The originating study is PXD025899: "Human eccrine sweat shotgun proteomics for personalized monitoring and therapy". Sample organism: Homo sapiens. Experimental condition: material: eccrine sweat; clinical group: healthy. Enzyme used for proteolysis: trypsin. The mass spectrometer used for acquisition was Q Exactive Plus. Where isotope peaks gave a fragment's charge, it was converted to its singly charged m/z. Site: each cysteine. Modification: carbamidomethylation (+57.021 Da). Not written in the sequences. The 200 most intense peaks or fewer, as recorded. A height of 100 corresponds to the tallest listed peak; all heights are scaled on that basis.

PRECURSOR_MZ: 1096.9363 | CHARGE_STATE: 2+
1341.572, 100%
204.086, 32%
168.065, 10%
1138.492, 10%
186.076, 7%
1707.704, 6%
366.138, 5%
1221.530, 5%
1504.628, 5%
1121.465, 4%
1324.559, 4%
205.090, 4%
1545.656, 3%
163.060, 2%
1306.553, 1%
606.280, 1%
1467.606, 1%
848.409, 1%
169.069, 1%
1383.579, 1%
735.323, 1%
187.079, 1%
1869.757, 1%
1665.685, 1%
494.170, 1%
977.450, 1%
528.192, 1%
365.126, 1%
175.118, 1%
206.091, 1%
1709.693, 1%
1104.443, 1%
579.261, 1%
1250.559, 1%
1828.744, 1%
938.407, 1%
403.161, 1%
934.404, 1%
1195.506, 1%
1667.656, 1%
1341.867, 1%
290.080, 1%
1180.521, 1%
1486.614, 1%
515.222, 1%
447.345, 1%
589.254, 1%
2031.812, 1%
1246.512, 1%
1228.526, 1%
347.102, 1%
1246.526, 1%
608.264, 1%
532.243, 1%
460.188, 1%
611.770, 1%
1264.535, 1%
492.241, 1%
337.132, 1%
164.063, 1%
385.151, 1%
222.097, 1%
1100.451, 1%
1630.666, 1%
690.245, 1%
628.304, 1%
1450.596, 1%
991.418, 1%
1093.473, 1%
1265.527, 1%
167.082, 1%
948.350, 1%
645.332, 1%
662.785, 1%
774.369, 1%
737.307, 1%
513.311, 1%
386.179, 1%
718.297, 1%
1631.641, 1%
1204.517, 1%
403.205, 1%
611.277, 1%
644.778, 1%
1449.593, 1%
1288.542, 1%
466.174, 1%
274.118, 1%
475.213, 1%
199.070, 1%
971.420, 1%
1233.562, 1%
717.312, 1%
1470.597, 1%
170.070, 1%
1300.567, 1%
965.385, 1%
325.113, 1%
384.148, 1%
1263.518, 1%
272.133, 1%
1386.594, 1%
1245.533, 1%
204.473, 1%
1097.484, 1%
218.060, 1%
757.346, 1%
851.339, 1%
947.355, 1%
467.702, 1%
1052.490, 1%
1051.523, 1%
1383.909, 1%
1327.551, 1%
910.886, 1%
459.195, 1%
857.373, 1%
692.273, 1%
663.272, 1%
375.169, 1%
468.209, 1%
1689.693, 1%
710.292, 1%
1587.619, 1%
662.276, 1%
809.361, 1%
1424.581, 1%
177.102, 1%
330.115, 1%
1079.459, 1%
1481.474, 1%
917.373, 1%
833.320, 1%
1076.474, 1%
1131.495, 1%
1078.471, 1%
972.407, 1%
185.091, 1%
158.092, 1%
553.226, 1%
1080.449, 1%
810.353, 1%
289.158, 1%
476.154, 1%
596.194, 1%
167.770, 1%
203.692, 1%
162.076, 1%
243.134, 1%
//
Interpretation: unidentified
Precursor neutral mass: 2191.858 Da